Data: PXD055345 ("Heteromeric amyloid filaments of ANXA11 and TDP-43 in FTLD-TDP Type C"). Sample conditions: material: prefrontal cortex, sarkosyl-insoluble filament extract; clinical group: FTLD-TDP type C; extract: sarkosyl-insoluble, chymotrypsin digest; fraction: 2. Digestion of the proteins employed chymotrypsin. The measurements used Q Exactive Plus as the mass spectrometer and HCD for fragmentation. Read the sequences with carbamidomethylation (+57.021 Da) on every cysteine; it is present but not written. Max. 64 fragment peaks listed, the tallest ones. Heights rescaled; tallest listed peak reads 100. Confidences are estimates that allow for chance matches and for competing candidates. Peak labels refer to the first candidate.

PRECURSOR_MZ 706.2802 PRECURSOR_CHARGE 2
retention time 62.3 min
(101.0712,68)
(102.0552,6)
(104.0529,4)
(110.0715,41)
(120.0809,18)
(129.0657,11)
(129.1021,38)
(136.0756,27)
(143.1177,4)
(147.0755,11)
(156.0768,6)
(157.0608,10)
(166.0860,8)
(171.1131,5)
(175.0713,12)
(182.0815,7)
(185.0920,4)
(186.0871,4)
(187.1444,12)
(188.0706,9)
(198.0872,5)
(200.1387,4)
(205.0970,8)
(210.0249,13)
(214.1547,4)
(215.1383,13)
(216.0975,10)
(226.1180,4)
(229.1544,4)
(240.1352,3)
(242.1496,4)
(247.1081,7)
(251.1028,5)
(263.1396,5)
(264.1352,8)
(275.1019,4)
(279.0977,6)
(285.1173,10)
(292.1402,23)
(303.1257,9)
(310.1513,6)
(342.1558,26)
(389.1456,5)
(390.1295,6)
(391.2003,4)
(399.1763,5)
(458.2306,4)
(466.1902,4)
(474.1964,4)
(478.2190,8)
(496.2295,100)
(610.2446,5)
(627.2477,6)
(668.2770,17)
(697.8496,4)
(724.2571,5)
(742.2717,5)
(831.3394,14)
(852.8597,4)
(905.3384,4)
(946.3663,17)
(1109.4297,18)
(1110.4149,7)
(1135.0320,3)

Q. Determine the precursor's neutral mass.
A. A neutral mass of 1410.546 Da follows from (m/z − 1.00728) × 2.

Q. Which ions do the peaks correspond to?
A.
y1: 205.0970
y2: 342.1558
y3: 399.1763
y4: 496.2295
y6: 668.2770
y7: 831.3394
y8: 946.3663
y9: 1109.4297
b2: 175.0713
b3: 303.1257
b4: 466.1902
y4-H2O: 478.2190
y10-H2O^2: 610.2446
b2-H2O: 157.0608
b3-H2O: 285.1173
a2: 147.0755
SQ-H2O internal: 198.0872
SQ internal: 216.0975
YD-CO internal: 251.1028
YD internal: 279.0977
PGH internal: 292.1402
imm Q: 101.0712
imm H: 110.0715
imm Y: 136.0756

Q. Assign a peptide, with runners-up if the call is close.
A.
* SSQYDYGDPGHW | 0.99